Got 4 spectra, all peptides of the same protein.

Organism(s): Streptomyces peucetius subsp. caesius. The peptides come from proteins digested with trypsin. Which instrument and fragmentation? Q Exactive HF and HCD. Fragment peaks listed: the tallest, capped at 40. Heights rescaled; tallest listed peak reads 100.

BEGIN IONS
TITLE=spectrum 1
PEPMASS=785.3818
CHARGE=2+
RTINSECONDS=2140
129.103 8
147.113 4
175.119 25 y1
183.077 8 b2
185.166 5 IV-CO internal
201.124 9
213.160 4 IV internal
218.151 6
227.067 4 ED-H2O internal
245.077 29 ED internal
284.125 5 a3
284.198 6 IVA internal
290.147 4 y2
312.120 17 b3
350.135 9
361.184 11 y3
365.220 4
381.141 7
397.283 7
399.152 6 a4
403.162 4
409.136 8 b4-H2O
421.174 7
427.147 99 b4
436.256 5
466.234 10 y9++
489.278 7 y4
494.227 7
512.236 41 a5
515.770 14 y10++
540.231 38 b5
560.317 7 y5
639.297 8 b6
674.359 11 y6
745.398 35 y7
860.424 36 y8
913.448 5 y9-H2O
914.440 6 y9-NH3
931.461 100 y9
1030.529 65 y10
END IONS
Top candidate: (pyro)-QAEDIVADANAKADR [very high, 99%]

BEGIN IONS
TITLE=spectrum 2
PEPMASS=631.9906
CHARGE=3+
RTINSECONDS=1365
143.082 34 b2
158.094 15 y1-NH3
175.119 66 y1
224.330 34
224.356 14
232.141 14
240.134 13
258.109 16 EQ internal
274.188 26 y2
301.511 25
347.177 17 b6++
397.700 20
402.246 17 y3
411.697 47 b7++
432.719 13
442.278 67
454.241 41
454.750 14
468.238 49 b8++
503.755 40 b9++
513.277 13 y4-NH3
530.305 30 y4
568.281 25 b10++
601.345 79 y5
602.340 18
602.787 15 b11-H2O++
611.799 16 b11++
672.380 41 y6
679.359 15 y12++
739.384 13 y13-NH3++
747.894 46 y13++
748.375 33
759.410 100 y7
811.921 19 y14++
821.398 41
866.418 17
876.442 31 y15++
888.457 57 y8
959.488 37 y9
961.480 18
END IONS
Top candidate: AAEQHRELAESAAQQVR [very high, 99%]

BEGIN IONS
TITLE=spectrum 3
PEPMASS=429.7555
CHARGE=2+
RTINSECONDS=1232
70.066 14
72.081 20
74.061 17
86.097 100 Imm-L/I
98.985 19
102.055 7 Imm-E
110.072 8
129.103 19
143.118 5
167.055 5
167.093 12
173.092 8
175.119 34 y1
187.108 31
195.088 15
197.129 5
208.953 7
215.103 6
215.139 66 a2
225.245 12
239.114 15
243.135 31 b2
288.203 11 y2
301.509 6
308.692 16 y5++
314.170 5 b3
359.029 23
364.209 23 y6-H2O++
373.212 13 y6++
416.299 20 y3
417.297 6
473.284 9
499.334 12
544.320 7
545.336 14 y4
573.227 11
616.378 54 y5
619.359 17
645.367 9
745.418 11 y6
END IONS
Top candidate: LEAEKLR [very high, 99%]

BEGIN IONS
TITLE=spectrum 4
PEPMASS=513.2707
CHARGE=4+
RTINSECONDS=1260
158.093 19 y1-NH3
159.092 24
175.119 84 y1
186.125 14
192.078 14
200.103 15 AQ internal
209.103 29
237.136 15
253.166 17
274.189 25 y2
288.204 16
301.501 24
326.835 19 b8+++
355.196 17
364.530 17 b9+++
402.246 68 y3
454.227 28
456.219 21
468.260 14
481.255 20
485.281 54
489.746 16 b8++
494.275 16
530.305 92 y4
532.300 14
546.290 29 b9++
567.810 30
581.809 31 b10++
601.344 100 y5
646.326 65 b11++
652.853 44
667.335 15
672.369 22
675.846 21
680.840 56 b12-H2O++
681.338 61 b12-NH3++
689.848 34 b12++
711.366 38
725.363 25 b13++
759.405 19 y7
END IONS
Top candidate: RAAEQHRELAESAAQQVR [very high, 99%]

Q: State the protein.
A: Cellulose-binding protein (OGH68_25175, A0ABY6IFF8).

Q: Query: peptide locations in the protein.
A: RAAEQHRELAESAAQQVR (95-112), AAEQHRELAESAAQQVR (96-112), LEAEKLR (215-221), QAEDIVADANAKADR (238-252).

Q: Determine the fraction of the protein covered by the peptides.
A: Sequence coverage is 13% (40 of 312 residues).